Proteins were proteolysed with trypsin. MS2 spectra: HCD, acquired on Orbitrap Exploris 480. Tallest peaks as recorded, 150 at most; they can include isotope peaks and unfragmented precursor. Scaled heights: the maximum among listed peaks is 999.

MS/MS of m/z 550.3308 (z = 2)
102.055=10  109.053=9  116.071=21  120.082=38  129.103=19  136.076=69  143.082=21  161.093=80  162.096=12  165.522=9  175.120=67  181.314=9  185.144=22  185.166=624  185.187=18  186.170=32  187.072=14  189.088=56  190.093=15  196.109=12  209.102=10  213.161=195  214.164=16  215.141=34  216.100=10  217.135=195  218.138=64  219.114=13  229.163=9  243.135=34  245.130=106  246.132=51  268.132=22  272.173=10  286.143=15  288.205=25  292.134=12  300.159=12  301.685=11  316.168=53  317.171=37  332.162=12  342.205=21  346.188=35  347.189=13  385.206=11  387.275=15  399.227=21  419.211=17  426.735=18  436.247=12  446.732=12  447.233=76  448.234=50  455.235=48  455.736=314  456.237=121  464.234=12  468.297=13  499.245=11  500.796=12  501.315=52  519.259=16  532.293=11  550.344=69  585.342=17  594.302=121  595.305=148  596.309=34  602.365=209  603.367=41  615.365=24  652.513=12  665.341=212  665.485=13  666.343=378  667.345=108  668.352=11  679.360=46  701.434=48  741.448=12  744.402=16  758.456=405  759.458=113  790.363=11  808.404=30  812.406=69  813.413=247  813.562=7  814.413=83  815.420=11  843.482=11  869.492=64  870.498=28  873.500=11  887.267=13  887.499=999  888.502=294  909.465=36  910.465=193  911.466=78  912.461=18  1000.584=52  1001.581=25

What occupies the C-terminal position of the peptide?
It is arginine (R).

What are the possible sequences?
VIEGVTNVLR
How sure: 0.99

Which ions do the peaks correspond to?
  887.499 y8
  185.166 a2
  758.456 y7
  888.502 y8 isotope
  602.365 y5
  213.161 b2
  759.458 y7 isotope
  175.120 y1
  869.492 y8-H2O
  1000.584 y9
  501.315 y4
  701.434 y6
  603.367 y5 isotope
  215.141 internal IE-CO
  243.135 internal IE
  186.170 a2 isotope
  870.498 y8-H2O isotope
  1001.581 y9 isotope
  288.205 y2
  342.205 b3
  399.227 b4
  585.342 y5-NH3
  214.164 b2 isotope
  387.275 y3
  187.072 internal EG
  500.796 y9 2+
  300.159 internal IEG
  301.685 y5 2+
  102.055 Imm-E
  216.100 internal TN
Likely co-fragmented peptide: TSPFAFTGNR (2+, m/z 549.28): b2 189.088, b3 286.143, y3 346.188, y4 447.233, y5 594.302, y6 665.341, y7 812.406, y8 909.465